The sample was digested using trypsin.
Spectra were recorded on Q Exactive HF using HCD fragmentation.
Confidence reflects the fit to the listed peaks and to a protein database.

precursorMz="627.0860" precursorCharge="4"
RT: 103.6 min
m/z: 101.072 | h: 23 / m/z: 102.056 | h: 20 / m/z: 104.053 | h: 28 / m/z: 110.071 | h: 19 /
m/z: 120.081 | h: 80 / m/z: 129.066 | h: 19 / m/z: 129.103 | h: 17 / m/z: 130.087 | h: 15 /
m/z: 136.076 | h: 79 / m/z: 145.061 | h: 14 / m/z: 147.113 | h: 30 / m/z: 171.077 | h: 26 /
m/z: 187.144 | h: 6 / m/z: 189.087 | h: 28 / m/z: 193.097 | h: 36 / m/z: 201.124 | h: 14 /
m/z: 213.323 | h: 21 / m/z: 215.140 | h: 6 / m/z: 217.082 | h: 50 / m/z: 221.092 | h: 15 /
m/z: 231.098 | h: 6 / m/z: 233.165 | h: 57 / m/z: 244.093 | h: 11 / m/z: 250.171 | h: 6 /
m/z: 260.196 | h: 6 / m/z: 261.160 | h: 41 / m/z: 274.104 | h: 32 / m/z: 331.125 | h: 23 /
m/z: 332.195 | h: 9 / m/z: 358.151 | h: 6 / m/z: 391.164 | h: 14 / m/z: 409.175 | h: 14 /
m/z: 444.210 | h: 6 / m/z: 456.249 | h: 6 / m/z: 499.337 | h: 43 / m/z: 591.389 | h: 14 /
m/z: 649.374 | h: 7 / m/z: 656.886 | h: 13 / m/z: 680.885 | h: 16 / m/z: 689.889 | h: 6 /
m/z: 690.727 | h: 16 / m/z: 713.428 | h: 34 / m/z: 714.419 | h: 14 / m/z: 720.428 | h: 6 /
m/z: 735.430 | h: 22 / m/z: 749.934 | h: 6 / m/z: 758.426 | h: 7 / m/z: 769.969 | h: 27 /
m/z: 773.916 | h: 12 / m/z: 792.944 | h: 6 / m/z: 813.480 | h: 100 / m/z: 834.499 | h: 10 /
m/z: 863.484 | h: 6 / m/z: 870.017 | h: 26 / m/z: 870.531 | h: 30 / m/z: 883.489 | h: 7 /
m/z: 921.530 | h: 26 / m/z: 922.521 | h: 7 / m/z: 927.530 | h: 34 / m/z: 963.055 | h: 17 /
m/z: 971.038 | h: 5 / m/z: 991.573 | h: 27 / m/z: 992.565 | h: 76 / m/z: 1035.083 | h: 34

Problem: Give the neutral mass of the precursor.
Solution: The calculation (m/z − 1.00728) × 4 returns 2504.315 Da.

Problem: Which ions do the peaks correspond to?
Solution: {"813.480": "y14++", "136.076": "imm(Y)", "217.082": "b2", "499.337": "y4", "193.097": "int GY-CO", "713.428": "y12++", "1035.083": "y19++", "927.530": "y16++", "274.104": "b3", "147.113": "y1", "189.087": "a2", "104.053": "imm(M)", "991.573": "y18++", "769.969": "y13++", "870.017": "y15++", "101.072": "imm(Q)", "331.125": "int SGAD", "129.066": "int GA", "963.055": "y17++", "129.103": "y1-H2O", "130.087": "y1-NH3", "221.092": "int GY", "145.061": "int SG", "201.124": "int IS", "656.886": "y11++", "244.093": "int GAD", "758.426": "y6", "250.171": "y4++"}

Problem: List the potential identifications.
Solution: TDGYSGADISIIVRDALMQPVRK
Confidence in the match: confident
Other contenders: none in contention

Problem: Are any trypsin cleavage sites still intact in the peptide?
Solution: n = 2; after R14 and R22.

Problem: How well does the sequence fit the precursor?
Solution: Theoretical m/z 627.0837; mass error +3.7 ppm.

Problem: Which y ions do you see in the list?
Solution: y1, y4, y6, y11, y12, y13, y14, y15, y16, y17, y18 and y19.

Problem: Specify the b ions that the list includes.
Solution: b2 and b3.